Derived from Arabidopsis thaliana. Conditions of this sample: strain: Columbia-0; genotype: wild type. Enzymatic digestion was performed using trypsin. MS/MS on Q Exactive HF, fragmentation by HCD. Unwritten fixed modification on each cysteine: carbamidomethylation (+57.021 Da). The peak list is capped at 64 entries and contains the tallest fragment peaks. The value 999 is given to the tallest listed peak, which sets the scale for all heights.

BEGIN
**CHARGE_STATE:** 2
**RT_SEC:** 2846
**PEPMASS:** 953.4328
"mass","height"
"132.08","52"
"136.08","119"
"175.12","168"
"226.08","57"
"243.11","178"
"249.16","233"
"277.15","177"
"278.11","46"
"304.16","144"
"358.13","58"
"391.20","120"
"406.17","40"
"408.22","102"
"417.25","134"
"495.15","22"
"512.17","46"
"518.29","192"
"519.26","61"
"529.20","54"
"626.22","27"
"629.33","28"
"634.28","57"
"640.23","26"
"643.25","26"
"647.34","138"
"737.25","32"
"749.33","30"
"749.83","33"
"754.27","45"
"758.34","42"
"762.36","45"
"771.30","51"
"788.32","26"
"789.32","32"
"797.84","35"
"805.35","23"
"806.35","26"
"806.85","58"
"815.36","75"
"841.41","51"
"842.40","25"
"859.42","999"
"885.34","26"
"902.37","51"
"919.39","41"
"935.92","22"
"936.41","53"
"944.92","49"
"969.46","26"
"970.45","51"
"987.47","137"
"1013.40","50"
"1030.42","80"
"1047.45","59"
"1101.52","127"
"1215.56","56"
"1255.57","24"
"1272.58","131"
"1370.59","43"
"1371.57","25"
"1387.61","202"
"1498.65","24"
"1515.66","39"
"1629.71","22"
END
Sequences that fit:
1. LYNQN[+0.9840]GNNQPDETLER (almost certain)
Modified residues: deamidation on N5 | Chemical formula: C78H120N24O32 | Explained intensity: 84% | Bond coverage: 14 of 15 | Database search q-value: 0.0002
Labelled peaks: 175.12 is y1 +R; 304.16 is y2 +E; 417.25 is y3 +L; 518.29 is y4 +T; 647.34 is y5 +E; 762.36 is y6 +D; 859.42 is y7 +P; 987.47 is y8 +Q; 1101.52 is y9 +N; 1215.56 is y10 +N; 1272.58 is y11 +G; 1387.61 is y12 +N[+0.9840]; 1515.66 is y13 +Q; 758.34 is y13++; 1629.71 is y14 +N; 815.36 is y14++; 277.15 is b2 +LY; 391.20 is b3 +N; 519.26 is b4 +Q; 634.28 is b5 +N[+0.9840]; 805.35 is b7 +GN; 919.39 is b8 +N; 1047.45 is b9 +Q; 841.41 is y7-H2O; 969.46 is y8-H2O; 970.45 is y8-NH3; 1370.59 is y12-NH3; 1498.65 is y13-NH3; 749.33 is y13-H2O++; 749.83 is y13-NH3++; 806.35 is y14-H2O++; 806.85 is y14-NH3++; 788.32 is b7-NH3; 902.37 is b8-NH3; 1030.42 is b9-NH3; 249.16 is a2; 944.92 is p-NH3++; 243.11 is internal NQ; 278.11 is internal YN; 358.13 is internal NQN[+0.9840]; 406.17 is internal YNQ; 136.08 is immonium Y